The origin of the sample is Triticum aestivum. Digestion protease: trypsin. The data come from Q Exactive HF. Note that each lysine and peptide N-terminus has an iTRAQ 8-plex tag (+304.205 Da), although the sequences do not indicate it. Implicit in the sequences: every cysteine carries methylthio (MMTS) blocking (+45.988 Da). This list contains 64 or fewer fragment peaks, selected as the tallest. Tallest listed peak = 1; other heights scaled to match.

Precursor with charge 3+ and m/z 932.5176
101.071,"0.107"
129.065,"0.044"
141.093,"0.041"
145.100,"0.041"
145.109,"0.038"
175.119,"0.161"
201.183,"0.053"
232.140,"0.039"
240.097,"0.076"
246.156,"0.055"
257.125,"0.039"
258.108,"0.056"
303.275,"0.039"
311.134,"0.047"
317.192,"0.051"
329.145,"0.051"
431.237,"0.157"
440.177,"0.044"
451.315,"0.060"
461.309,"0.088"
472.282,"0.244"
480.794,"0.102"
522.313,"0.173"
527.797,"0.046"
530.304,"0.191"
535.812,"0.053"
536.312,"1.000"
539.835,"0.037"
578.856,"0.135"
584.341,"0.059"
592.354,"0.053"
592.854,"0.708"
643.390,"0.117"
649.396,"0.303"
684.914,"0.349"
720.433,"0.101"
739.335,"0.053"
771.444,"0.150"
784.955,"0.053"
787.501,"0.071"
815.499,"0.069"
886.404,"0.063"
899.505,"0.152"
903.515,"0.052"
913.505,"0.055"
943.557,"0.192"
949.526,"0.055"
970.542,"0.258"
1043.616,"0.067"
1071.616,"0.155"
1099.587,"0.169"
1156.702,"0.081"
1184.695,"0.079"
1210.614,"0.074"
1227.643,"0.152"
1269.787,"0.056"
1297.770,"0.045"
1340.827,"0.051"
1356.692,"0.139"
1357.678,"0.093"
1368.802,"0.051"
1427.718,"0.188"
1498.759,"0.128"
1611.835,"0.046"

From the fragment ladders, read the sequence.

Precursor m/z 932.5176, charge 3+, neutral mass 2794.531 Da.

For the y series, read from the C-terminus and start from water plus a proton (19.018):
y1 175.119: +156.101 = R
y2 246.156: +71.037 = A
y3 317.192: +71.036 = A
y4 431.237: +114.045 = N
y5 530.304: +99.067 = V
y6 643.390: +113.086 = L/I
y7 771.444: +128.054 = Q
y8 899.505: +128.061 = Q
y9 970.542: +71.037 = A
y10 1099.587: +129.045 = E
y11 1227.643: +128.056 = Q
y12 1356.692: +129.049 = E
y13 1427.718: +71.026 = A
y14 1498.759: +71.041 = A
y15 1611.835: +113.076 = L/I
Delta (MH+ - last y): 1183.70 = a stretch of undetermined residues

b series from the N-terminal end, starting value H+ (1.007):
b1 461.309: +460.302 = R with the terminal +304.21
b 815.499: +354.190 = a stretch of undetermined residues
b 943.557: +128.058 = Q
b 1071.616: +128.059 = Q
b 1184.695: +113.079 = L/I
b 1297.770: +113.075 = L/I
b 1368.802: +71.032 = A

Together the steps give R<gap 354.190>QQLLAAEQEAQQLVNAAR, with each open stretch written as its mass. Read L as L or I.

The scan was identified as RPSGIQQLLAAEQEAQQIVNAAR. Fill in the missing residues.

PSGI weighs 354.190, for the gap of 354.190.
The peptide's calculated mass is 2794.536 Da.

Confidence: firm, 99%
Peak labels: 101.071 is Q immonium; 175.119 is y1; 240.097 is int EQ-H2O; 246.156 is y2; 257.125 is int QQ; 258.108 is int EQ; 311.134 is int AEQ-H2O; 317.192 is y3; 329.145 is int AEQ; 431.237 is y4; 461.309 is b1; 472.282 is b6++; 527.797 is b7-NH3++; 530.304 is y5; 536.312 is b7++; 584.341 is b8-NH3++; 592.854 is b8++; 643.390 is y6; 649.396 is b9++; 684.914 is b10++; 720.433 is b11++; 771.444 is y7; 784.955 is b12++; 787.501 is a5; 815.499 is b5; 899.505 is y8; 913.505 is b14++; 943.557 is b6; 970.542 is y9; 1043.616 is a7; 1071.616 is b7; 1099.587 is y10; 1156.702 is a8; 1184.695 is b8; 1210.614 is y11-NH3; 1227.643 is y11; 1269.787 is a9; 1297.770 is b9; 1340.827 is a10; 1356.692 is y12; 1368.802 is b10; 1427.718 is y13; 1498.759 is y14; 1611.835 is y15